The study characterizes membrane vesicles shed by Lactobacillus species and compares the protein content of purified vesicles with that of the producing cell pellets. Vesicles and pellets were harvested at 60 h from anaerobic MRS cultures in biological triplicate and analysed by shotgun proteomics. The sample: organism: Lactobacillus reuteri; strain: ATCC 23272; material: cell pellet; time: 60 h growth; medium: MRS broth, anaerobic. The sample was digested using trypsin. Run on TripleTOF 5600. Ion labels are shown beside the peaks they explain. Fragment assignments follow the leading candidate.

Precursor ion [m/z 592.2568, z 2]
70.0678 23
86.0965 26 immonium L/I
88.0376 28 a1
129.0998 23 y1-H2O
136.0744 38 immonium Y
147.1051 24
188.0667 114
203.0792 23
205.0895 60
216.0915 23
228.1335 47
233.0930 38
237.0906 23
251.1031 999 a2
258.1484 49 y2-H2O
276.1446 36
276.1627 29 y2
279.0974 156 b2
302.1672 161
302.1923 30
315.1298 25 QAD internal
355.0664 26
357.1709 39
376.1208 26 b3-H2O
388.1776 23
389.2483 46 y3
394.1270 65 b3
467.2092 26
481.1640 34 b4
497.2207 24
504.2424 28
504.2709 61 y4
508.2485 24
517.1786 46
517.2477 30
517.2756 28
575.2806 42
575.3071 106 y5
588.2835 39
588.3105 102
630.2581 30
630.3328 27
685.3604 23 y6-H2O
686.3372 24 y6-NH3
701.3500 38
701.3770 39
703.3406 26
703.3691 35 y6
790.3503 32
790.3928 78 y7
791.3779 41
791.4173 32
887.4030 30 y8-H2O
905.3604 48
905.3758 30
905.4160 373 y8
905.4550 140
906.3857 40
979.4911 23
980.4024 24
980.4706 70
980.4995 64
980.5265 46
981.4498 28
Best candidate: DYDSQADIEK
Certainty: high, 99%
Could also be: none close
Precursor mass error: -4.2 ppm; Bonds covered: 7 of 9; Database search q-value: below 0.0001; Protein's organism: Limosilactobacillus reuteri; Precursor neutral mass: 1182.499 Da